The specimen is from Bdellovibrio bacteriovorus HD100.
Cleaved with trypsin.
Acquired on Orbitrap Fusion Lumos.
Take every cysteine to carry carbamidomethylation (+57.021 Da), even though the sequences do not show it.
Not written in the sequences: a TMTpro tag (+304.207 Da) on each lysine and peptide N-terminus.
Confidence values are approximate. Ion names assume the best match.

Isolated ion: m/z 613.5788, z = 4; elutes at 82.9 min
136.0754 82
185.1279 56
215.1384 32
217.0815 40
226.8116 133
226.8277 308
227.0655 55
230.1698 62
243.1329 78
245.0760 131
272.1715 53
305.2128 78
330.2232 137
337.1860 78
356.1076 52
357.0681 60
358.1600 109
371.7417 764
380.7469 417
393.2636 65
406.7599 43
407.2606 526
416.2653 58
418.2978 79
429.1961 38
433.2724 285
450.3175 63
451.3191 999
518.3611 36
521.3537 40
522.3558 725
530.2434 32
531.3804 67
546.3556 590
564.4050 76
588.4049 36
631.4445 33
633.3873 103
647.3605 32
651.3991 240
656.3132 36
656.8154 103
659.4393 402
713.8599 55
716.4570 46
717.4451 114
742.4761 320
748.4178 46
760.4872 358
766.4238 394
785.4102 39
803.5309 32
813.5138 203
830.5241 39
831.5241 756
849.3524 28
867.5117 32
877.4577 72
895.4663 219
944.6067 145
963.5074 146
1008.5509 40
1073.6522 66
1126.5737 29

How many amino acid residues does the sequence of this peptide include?
17 residues long.

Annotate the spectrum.
451.3191 = y1 +K | 564.4050 = y2 +L | 867.5117 = y5 +SSE | 418.2978 = b1 +L | 531.3804 = b2 +L | 588.4049 = b3 +G | 717.4451 = b4 +E | 963.5074 = b6 +MD | 1126.5737 = b7 +Y | 136.0754 = imm. Y | 305.2128 = cleaved tag

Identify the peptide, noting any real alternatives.
LLGEMDYVTGNSSSELK
How sure: near certain